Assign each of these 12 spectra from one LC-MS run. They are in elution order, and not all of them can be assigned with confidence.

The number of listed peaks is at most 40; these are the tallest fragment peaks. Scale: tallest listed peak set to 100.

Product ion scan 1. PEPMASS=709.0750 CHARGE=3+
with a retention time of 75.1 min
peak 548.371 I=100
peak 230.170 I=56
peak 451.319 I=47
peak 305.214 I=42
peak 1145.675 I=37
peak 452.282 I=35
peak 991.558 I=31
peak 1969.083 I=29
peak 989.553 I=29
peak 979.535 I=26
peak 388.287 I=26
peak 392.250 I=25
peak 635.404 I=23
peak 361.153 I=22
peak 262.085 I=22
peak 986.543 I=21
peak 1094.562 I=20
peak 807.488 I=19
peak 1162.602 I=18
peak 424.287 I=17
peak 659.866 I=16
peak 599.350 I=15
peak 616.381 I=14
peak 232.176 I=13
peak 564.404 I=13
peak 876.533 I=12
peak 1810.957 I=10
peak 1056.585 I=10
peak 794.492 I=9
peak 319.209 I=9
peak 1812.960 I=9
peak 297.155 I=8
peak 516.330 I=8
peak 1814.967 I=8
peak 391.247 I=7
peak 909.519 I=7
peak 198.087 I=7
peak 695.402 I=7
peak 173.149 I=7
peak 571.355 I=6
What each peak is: 451.319 (y1+ +K[TMTpro]), 548.371 (y2+ +P), 635.404 (y3+ +S), 807.488 (y5+ +TA), 979.535 (y7+ +GD), 1094.562 (y8+ +N[Deamidated]), 452.282 (b1+ +[TMTpro]-F), 599.350 (b2+ +F), 516.330 (b3++ +K[TMTpro]), 659.866 (b6++ +N[Deamidated]GD), 424.287 (a1+), 571.355 (a2+), 695.402 (internal FK[TMTpro]N[Deamidated]), 305.214 (whole tag)
ID: [TMTpro]-FFK[TMTpro]N[Deamidated]GDTASPK[TMTpro], near certain
Share of listed intensity explained: 45%
Protein: Protein disulfide-isomerase (P4hb, P09103)
Organism: Mus musculus
Measured neutral mass: 2124.203 Da
Order taken from the database: G5-D6, T7-A8

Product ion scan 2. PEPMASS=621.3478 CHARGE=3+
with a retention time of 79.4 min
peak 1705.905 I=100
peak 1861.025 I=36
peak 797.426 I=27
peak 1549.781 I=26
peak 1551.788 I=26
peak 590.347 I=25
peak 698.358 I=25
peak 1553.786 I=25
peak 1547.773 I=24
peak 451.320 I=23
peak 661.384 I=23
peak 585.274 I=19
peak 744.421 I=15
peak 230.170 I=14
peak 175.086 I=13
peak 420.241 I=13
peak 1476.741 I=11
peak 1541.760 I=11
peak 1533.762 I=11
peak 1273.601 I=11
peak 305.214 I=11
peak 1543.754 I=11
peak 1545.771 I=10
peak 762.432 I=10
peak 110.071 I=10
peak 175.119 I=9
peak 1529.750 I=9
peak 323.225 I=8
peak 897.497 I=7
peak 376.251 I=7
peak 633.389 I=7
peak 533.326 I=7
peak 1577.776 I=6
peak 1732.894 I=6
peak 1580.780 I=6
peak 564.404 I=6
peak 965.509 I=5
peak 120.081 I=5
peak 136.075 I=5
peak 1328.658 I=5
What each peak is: 451.320 (y1+ +K[TMTpro]), 376.251 (b1+ +[TMTpro]-A), 305.214 (whole tag)
ID: [TMTpro]-AWVEQEGVSVK[TMTpro], carrying a sodium ion in place of a proton (+21.982 Da) at an undetermined site, long shot
Measured neutral mass: 1861.022 Da

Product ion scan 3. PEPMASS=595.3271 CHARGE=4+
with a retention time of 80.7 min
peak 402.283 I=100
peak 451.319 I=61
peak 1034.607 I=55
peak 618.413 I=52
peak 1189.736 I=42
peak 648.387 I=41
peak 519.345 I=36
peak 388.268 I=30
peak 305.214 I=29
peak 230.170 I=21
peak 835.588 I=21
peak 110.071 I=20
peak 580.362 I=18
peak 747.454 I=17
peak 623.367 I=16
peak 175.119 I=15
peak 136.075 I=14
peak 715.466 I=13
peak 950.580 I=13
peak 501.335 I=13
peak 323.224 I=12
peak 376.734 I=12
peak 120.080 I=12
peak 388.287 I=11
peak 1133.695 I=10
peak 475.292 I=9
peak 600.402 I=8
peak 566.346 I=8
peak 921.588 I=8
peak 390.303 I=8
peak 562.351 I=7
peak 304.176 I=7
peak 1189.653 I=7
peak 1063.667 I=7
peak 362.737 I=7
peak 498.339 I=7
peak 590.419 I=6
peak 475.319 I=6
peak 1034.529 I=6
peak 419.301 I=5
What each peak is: 451.319 (y1+ +K[TMTpro]), 566.346 (y2+ +D), 623.367 (y3+ +G), 519.345 (b2+ +[TMTpro]-IT), 618.413 (b3+ +V), 715.466 (b4+ +P), 475.292 (b6++ +PH), 1133.695 (b8+ +LA), 501.335 (b2-H2O+), 600.402 (b3-H2O+), 390.303 (a1+), 590.419 (a3+), 110.071 (Imm-H), 136.075 (Imm-Y), 305.214 (whole tag)
ID: [TMTpro]-ITVPPHLAYGEN[Deamidated]GTGDK[TMTpro], very likely
Share of listed intensity explained: 38%
Protein: Peptidyl-prolyl cis-trans isomerase FKBP10 (Fkbp10, Q61576)
Organism: Mus musculus
Measured neutral mass: 2377.279 Da
Order taken from the database: I1-T2, P5-H6, L7-A8, Y9-T14

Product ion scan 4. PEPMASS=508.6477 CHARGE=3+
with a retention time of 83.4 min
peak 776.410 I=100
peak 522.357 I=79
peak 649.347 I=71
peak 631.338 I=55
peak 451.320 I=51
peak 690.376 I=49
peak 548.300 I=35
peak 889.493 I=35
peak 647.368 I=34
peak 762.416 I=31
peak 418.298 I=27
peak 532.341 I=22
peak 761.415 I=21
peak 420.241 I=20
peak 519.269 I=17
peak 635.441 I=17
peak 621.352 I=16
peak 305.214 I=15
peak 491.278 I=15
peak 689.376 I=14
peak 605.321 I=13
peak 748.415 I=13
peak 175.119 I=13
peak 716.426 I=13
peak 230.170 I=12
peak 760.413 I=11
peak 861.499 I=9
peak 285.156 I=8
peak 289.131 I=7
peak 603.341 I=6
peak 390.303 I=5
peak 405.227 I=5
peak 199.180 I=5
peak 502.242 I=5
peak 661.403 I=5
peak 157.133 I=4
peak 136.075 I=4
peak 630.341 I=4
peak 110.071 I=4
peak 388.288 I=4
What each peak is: 451.320 (y1+ +K[TMTpro]), 522.357 (y2+ +A), 635.441 (y3+ +L), 418.298 (b1+ +[TMTpro]-L), 532.341 (b2+ +N), 647.368 (b3+ +N[Deamidated]), 776.410 (b4+ +E), 889.493 (b5+ +L), 630.341 (b3-NH3+), 390.303 (a1+), 748.415 (a4+), 861.499 (a5+), 305.214 (whole tag)
ID: [TMTpro]-LNN[Deamidated]ELLAK[TMTpro], near certain
Share of listed intensity explained: 47%
Protein: Alpha-1-antiproteinase (SERPINA1, P34955)
Organism: Bos taurus
Measured neutral mass: 1522.921 Da
Order taken from the database: none

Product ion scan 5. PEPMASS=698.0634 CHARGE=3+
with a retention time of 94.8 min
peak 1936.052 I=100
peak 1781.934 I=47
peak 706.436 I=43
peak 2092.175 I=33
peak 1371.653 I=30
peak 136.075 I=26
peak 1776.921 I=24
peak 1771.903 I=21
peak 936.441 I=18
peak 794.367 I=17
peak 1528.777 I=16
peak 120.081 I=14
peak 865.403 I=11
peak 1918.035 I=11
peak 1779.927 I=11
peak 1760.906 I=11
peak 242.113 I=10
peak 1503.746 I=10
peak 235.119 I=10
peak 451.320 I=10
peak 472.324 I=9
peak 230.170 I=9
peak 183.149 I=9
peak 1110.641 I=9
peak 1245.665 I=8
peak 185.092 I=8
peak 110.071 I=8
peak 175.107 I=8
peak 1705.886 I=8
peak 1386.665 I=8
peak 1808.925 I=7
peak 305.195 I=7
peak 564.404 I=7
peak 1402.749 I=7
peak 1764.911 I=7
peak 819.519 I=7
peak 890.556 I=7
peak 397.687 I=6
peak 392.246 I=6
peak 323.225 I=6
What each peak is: nothing assigned
ID: unassigned
Measured neutral mass: 2091.168 Da

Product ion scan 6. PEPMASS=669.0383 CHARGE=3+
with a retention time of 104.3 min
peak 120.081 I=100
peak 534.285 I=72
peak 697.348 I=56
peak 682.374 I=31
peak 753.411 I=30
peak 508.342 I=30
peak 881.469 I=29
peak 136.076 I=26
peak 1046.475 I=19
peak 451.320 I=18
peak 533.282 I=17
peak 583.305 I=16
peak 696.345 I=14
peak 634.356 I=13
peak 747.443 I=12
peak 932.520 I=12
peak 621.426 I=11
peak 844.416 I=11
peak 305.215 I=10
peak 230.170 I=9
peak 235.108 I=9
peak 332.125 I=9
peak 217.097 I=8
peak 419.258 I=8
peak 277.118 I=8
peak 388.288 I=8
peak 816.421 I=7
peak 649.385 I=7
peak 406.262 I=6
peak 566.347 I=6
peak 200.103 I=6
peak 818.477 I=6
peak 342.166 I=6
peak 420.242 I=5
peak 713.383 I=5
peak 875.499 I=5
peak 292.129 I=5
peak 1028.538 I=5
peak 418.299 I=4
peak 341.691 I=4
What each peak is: 451.320 (y1+ +K[TMTpro]), 566.347 (y2+ +D), 713.383 (y3+ +M[Oxidation]), 406.262 (b1+ +[TMTpro]-T), 634.356 (b3+ +PM), 747.443 (b4+ +I), 818.477 (b5+ +A), 875.499 (b6+ +G), 932.520 (b7+ +G), 649.385 (y3-CH4SO+), 120.081 (Imm-F), 305.215 (whole tag)
ID: [TMTpro]-TPMIAGGLFVM[Oxidation]DK[TMTpro] selected as M+1, very likely
Share of listed intensity explained: 30%
Protein: Polypeptide N-acetylgalactosaminyltransferase 2 (Galnt2, Q6PB93)
Organism: Mus musculus
Measured neutral mass: 2004.093 Da (M+1 peak)
Order taken from the database: P2-M3, L8-V10

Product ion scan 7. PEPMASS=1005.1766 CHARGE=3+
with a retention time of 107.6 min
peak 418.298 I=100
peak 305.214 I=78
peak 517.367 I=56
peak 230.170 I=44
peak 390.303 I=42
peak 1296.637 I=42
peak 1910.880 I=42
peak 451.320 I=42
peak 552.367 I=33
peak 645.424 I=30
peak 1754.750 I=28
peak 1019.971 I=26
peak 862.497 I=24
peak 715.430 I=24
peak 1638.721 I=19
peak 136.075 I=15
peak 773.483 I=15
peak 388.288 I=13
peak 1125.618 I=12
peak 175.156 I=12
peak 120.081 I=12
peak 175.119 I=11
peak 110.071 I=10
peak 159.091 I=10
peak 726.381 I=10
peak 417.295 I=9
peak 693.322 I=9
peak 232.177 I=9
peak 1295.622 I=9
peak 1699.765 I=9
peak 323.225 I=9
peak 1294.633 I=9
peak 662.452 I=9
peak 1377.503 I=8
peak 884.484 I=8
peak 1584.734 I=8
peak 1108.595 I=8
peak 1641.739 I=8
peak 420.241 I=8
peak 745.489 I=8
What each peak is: 451.320 (y1+ +K[TMTpro]), 552.367 (y2+ +T), 715.430 (y3+ +Y), 862.497 (y4+ +F), 1584.734 (y10+), 1699.765 (y11+ +D), 418.298 (b1+ +[TMTpro]-L), 517.367 (b2+ +V), 645.424 (b3+ +Q), 773.483 (b4+ +Q), 1910.880 (b13+), 390.303 (a1+), 745.489 (a4+), 120.081 (Imm-F), 136.075 (Imm-Y), 159.091 (Imm-W), 305.214 (whole tag)
ID: [TMTpro]-LVQQWNLQDNDDDQLFYTK[TMTpro] plus a sodium ion in place of a proton (+21.982 Da), site not determined, very likely
Protein: Procollagen-lysine,2-oxoglutarate 5-dioxygenase 2 (Plod2, Q9R0B9)
Organism: Mus musculus
Measured neutral mass: 3012.508 Da

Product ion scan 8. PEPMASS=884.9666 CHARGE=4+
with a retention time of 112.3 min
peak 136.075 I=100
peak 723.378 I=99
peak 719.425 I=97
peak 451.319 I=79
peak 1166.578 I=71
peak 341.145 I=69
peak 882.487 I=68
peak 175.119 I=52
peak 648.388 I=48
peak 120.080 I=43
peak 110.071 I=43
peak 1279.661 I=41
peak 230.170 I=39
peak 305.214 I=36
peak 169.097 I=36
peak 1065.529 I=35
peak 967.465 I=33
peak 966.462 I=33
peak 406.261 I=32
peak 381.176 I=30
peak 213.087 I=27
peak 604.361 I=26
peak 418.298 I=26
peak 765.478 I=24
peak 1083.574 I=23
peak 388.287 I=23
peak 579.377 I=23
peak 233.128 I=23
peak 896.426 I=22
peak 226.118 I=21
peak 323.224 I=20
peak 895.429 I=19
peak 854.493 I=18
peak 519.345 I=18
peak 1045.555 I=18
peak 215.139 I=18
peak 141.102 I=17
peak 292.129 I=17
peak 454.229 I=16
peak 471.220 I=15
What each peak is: 451.319 (y1+ +K[TMTpro]), 579.377 (y2+ +Q), 765.478 (y4+ +SV), 406.261 (b1+ +[TMTpro]-T), 519.345 (b2+ +L), 648.388 (b3+ +E), 719.425 (b4+ +A), 882.487 (b5+ +Y), 1045.555 (b6+ +Y), 854.493 (a5+), 341.145 (internal PQD), 381.176 (internal PDPA), 454.229 (internal PQDL), 120.080 (Imm-F), 136.075 (Imm-Y), 305.214 (whole tag)
ID: [TMTpro]-TLEAYYSSPQDLPYPDPAIAQFSVQK[TMTpro], very likely
Share of listed intensity explained: 48%
Protein: Heat shock 70 kDa protein 4 (Hspa4, Q61316)
Organism: Mus musculus
Measured neutral mass: 3535.837 Da
Order taken from the database: S7-F22, S23-V24

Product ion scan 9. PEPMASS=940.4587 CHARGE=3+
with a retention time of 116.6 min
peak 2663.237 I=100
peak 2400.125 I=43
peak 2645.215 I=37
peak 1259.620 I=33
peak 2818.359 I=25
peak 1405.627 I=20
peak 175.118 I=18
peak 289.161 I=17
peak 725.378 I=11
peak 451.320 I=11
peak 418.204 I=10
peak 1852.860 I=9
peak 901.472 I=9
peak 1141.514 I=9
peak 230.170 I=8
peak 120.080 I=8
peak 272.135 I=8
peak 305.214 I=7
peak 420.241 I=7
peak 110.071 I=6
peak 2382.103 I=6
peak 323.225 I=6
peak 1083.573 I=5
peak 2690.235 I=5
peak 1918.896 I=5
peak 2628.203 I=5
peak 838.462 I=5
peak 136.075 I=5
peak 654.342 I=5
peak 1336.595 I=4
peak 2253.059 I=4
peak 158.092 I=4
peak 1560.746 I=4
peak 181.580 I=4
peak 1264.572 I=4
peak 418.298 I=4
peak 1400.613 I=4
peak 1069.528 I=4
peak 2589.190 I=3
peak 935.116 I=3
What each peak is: 175.118 (y1+ +R), 289.161 (y2+ +N), 418.204 (y3+ +E), 901.472 (y7+), 1259.620 (y10+ +TQE), 1852.860 (y15+), 2253.059 (y19+), 2400.125 (y20+ +F), 420.241 (b1+ +[TMTpro]-D), 654.342 (b3+ +FS), 725.378 (b4+ +A), 838.462 (b5+ +L), 1560.746 (b11+), 1918.896 (b14+ +TQE), 158.092 (y1-NH3+), 272.135 (y2-NH3+), 2382.103 (y20-H2O+), 2628.203 (b20-NH3+), 120.080 (Imm-F), 305.214 (whole tag)
ID: [TMTpro]-DFSALESQLQDTQELLQEENR + a sodium ion in place of a proton (+21.982 Da) (site open), very likely
Protein: Myosin-9 (Myh9, Q8VDD5)
Organism: Mus musculus
Measured neutral mass: 2818.354 Da

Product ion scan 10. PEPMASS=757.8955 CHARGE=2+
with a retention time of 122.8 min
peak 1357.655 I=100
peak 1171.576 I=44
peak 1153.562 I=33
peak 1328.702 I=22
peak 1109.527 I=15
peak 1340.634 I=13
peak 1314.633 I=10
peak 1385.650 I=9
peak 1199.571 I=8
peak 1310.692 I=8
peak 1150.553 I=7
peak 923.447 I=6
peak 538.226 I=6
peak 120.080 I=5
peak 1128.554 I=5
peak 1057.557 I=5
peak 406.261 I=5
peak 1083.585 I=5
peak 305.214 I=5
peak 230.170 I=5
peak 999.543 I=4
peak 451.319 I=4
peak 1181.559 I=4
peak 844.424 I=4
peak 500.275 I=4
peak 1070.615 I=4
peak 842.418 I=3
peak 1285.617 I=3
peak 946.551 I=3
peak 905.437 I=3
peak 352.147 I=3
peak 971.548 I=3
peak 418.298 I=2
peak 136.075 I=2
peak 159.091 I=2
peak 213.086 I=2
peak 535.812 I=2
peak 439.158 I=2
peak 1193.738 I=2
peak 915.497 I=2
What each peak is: 1109.527 (y9+), 406.261 (b1+ +[TMTpro]-T), 999.543 (b6+), 1310.692 (b9+ +VPD), 971.548 (a6+), 120.080 (Imm-F), 159.091 (Imm-W), 305.214 (whole tag)
ID: [TMTpro]-TPFVVEVPDW + a sodium ion in place of a proton (+21.982 Da) (site open), long shot
Measured neutral mass: 1513.776 Da

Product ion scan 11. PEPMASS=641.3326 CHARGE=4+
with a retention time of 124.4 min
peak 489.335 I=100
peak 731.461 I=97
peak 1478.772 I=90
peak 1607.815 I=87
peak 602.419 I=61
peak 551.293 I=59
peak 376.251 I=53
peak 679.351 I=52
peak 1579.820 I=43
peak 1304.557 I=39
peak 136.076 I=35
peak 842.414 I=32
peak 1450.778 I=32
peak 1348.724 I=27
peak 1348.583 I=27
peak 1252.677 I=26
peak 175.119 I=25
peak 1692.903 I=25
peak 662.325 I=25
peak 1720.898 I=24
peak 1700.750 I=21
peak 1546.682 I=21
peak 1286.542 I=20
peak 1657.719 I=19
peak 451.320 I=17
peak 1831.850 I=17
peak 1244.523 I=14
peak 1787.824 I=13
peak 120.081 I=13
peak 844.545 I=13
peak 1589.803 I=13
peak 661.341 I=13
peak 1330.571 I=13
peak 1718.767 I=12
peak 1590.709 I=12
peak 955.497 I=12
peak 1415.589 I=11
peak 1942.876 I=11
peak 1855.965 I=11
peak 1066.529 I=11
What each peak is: 175.119 (y1+ +R), 551.293 (y4+ +TFQ), 679.351 (y5+ +Q), 842.414 (y6+ +Y), 955.497 (y7+ +L), 1590.709 (y12+), 1718.767 (y13+ +Q), 1831.850 (y14+ +L), 376.251 (b1+ +[TMTpro]-A), 489.335 (b2+ +L), 602.419 (b3+ +L), 731.461 (b4+ +E), 844.545 (b5+ +L), 1252.677 (b8+ +QLE[Cation:Ca]), 1478.772 (b10+ +PE), 1607.815 (b11+ +E), 1720.898 (b12+ +L), 661.341 (y5-H2O+), 662.325 (y5-NH3+), 1066.529 (y8-H2O+), 1700.750 (y13-H2O+), 1942.876 (y15-H2O+), 1589.803 (b11-H2O+), 1450.778 (a10+), 1579.820 (a11+), 1692.903 (a12+), 120.081 (Imm-F), 136.076 (Imm-Y)
ID: [TMTpro]-ALLELQLEPEELYQTFQR and a calcium ion in place of two protons (+37.947 Da), position not fixed by the fragments, toss-up; [TMTpro]-ALLELQLEPEEIYQTFQR + a calcium ion in place of two protons (+37.947 Da) (site open), toss-up
I/L variants: identical fragment masses.
Measured neutral mass: 2561.301 Da

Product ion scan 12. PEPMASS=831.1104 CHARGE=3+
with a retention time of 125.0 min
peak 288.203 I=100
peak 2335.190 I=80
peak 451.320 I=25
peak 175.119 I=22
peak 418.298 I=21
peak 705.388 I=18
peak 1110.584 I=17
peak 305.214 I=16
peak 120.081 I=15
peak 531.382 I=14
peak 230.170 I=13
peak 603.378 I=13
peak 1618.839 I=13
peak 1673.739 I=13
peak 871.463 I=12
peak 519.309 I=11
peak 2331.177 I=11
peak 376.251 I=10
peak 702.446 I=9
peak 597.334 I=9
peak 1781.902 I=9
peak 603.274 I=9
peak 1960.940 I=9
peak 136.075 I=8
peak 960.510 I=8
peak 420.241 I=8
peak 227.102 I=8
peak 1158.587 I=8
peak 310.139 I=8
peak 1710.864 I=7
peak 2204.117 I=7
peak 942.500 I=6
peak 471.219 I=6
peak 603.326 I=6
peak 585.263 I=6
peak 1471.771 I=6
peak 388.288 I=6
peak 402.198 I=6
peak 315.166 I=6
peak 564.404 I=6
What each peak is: 175.119 (y1+ +R), 288.203 (y2+ +L), 597.334 (y5+ +PPD), 1960.940 (y17+), 418.298 (b1+ +[TMTpro]-L), 531.382 (b2+ +L), 1471.771 (b11+), 1618.839 (b12+ +F), 1781.902 (b13+ +Y), 2204.117 (b17+), 310.139 (internal PPD), 120.081 (Imm-F), 136.075 (Imm-Y), 305.214 (whole tag)
ID: [TMTpro]-LLPSFVSSENAFYLPPDLR and a sodium ion in place of a proton (+21.982 Da), position not fixed by the fragments, very likely
Protein: Collagen alpha-3(VI) chain (Col6a3, E9PWQ3)
Organism: Mus musculus
Measured neutral mass: 2490.309 Da

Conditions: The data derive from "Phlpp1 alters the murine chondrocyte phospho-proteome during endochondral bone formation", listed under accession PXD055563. In terms of species, the sample is from Mus musculus. Experimental condition: material: chondrocytes; extract: total protein (unenriched); fraction: 05. The enzyme used for digestion was trypsin. Instrument = Orbitrap Fusion Lumos.